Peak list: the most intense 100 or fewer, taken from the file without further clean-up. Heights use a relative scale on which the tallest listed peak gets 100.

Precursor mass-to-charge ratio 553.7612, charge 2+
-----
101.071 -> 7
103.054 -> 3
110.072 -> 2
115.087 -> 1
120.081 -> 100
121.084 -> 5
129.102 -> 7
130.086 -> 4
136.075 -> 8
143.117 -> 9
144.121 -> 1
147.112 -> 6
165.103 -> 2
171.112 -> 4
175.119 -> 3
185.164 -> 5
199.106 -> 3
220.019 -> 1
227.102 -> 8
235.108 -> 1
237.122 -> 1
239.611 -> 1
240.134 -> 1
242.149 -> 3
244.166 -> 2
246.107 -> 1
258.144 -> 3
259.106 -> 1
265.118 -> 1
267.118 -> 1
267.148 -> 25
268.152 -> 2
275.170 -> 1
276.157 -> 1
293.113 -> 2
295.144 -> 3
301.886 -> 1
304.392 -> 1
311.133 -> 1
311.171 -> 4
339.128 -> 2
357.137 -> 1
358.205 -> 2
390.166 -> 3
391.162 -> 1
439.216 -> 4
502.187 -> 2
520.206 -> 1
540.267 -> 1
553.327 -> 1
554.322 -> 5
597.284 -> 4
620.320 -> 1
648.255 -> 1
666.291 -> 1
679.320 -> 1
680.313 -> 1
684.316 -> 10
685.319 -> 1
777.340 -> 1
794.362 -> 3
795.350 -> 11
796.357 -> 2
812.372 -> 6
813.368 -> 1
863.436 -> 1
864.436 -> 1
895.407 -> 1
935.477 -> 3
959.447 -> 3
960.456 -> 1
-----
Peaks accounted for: 147.112 [y1]; 276.157 [y2]; 439.216 [y3]; 540.267 [y4]; 597.284 [y5]; 684.316 [y6]; 812.372 [y7]; 959.447 [y8]; 295.144 [b2]; 129.102 [y1-H2O]; 130.086 [y1-NH3]; 258.144 [y2-H2O]; 794.362 [y7-H2O]; 795.350 [y7-NH3]; 267.148 [a2]; 237.122 [int. TY-CO]; 246.107 [int. SGT]; 265.118 [int. TY]; 293.113 [int. YE]; 101.071 [Q immonium]; 120.081 [F immonium]; 136.075 [Y immonium]; 121.084 [F immonium 13C]; 268.152 [a2 13C]; 685.319 [y6 13C]; 796.357 [y7-NH3 13C]; 813.368 [y7 13C]; 960.456 [y8 13C]
Potential peptides:
1. FFQSGTYEK, very high, 99%
Chemical formula: C52H71N11O16 | Calculated monoisotopic mass: 1105.5080 Da | Explained intensity: 72% | Backbone bonds with an ion: 8 of 8 | Precursor neutral mass: 1105.508 Da | Stretches of unproven order: none

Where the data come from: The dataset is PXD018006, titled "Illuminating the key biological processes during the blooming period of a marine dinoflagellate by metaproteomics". Species: Prorocentrum donghaiense. Sample conditions: material: cells (field phytoplankton); setting: coastal sea, dinoflagellate bloom area; extract: tryptic peptides, high-pH reversed-phase fraction. Protease: trypsin. MS2 spectra: HCD, acquired on Q Exactive HF.